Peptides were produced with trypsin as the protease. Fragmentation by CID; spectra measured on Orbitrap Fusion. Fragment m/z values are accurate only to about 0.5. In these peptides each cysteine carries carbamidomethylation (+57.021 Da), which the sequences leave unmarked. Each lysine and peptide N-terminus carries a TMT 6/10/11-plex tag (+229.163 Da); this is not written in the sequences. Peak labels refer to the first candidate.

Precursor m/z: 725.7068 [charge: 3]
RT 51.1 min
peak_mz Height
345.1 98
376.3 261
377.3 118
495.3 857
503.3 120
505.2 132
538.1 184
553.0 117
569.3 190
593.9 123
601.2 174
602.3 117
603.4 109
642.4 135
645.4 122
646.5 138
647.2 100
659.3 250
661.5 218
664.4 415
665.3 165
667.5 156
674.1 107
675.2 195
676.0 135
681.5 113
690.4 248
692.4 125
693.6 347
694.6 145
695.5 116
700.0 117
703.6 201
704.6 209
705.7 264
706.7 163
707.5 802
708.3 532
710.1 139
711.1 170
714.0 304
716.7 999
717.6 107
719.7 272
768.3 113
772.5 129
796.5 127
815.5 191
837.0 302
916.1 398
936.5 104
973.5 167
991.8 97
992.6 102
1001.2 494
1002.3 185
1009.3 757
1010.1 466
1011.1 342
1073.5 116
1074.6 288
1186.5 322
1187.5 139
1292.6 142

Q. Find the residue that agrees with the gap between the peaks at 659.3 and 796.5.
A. Between the peaks lies a gap of 137.2, matching histidine (H), for which the residue mass is 137.1.

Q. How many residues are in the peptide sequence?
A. 15 residues in total.

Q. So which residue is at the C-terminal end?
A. Arginine (R)

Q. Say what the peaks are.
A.
* 503.3 = y4
* 495.3 = y6++ +KE
* 553.0 = y7++ +D
* 1292.6 = y9 +ST
* 647.2 = y9++
* 690.4 = y10++ +S
* 815.5 = y12++ +LH
* 916.1 = y14++ +SN
* 345.1 = b1 +D
* 659.3 = b4 +SNL
* 796.5 = b5 +H
* 1186.5 = b9
* 593.9 = b9++
* 772.5 = b10++ +K
* 837.0 = b11++ +E
* 601.2 = b12+++ +Q
* 936.5 = b13++ +A
* 1001.2 = b14++ +E
* 1187.5 = b9 isotope

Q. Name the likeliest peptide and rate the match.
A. DSNLHSSTDKEQAER
Probability: 99%